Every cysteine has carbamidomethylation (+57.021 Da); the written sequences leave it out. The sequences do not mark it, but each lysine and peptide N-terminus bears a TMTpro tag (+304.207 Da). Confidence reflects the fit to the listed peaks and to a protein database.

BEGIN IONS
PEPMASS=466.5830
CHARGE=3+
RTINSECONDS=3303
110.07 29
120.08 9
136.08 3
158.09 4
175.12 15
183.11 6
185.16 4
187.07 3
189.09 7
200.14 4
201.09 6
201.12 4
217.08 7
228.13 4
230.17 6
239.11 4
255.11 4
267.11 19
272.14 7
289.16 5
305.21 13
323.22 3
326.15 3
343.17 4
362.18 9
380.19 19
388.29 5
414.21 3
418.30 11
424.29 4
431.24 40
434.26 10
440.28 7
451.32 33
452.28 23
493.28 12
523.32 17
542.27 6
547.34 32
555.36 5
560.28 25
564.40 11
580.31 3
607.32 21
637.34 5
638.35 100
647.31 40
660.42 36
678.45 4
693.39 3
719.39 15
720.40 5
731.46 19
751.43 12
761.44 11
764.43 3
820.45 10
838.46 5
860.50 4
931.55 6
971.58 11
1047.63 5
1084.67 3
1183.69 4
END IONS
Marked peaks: 638.35 (b3+), 647.31 (y6+), 431.24 (y4+), 560.28 (y5+), 452.28 (b1+), 523.32 (b2+), 175.12 (y1+), 305.21 (whole tag), 751.43 (b4+), 820.45 (b5-H2O+), 120.08 (imm(F)), 272.14 (y2-NH3+), 217.08 (internal-SE), 189.09 (internal-SE-CO), 201.09 (internal-EA), 542.27 (y5-H2O+), 183.11 (internal-LS-H2O), 289.16 (y2+), 838.46 (b5+), 424.29 (a1+), 158.09 (y1-NH3+), 343.17 (y3-NH3+), 201.12 (internal-LS), 414.21 (y4-NH3+), 187.07 (internal-AD)
Ranked matches:
#1 FADLSEAANR (99%)
Mods: only the fixed ones
Calculated monoisotopic mass: 1396.7271 Da
Error: +0.0 ppm
Explained intensity: 49%
Bond coverage: 8 of 9
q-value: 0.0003
Source protein: Vimentin (Vim, P31000)
Location: 295-304
Taxon: Rattus norvegicus
Neutral mass: 1396.727 Da

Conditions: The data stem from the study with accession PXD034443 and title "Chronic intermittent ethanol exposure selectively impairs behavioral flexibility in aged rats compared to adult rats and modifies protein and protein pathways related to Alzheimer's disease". This one is from Rattus norvegicus. Conditions of this sample: material: hippocampus; time: young adult (8 weeks old at start); tmt mix: ethanol gavage and water gavage rats; fraction: 24. The digestion used trypsin. Recorded on Q Exactive HF.